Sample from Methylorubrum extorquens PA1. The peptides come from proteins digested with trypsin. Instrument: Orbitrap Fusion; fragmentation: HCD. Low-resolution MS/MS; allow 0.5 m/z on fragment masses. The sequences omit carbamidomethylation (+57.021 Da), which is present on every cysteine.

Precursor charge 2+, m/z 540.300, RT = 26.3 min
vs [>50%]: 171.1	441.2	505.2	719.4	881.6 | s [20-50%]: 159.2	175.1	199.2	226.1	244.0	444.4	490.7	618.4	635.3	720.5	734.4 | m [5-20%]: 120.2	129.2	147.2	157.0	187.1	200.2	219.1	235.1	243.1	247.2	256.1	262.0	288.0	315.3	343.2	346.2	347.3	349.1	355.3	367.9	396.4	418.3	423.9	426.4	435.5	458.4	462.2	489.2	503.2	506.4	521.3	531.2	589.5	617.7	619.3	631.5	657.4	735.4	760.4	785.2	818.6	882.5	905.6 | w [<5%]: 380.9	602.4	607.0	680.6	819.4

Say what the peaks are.
- y1, 147.2
- y4, 521.3
- y5, 635.3
- y6, 734.4
- y6^2+, 367.9
- y7, 881.6
- y7^2+, 441.2
- y8^2+, 490.7
- b2, 199.2
- b3, 346.2
- b7, 818.6
- y1-H2O, 129.2
- a2, 171.1
- immonium F, 120.2
- y6 iso1, 735.4
- b7 iso1, 819.4
- y7 iso1, 882.5

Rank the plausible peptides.
VVFVNKMDK, 99%

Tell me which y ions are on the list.
y1, y4, y5, y6, y7 and y8.

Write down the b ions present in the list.
b2, b3 and b7.